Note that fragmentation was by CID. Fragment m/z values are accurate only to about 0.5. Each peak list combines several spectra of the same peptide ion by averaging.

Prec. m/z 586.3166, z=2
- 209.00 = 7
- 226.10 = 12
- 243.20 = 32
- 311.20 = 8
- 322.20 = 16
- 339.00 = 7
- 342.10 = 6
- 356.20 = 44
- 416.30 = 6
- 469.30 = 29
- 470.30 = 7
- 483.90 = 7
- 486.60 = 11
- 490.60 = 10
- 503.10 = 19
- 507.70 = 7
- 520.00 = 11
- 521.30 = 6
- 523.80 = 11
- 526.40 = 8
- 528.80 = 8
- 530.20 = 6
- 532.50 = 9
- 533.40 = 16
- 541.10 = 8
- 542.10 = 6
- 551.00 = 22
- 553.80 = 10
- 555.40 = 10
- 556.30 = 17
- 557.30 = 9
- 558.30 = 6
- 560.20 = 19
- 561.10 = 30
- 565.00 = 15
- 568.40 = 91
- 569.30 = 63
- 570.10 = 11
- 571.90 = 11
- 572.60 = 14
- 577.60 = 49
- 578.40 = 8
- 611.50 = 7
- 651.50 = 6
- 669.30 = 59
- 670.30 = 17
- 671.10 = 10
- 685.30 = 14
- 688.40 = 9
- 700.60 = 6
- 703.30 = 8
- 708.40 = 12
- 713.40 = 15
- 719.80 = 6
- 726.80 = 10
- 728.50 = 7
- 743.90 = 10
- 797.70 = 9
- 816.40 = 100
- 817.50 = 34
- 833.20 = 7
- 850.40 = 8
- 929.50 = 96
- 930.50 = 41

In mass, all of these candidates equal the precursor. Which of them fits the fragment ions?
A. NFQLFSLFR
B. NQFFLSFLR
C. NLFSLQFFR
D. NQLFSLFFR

Option D. Totals of matched b and y ions: 5 for A, 3 for B, 7 for C and 11 for D.

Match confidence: firm, 99%
Fragment matches: 322.20 [y2], 469.30 [y3], 669.30 [y5], 816.40 [y6], 929.50 [y7], 243.20 [b2], 356.20 [b3], 703.30 [b6], 850.40 [b7], 651.50 [y5-H2O], 226.10 [b2-NH3], 685.30 [b6-H2O], 577.60 [precursor-H2O^2+], 470.30 [y3 isotope], 670.30 [y5 isotope], 817.50 [y6 isotope], 930.50 [y7 isotope]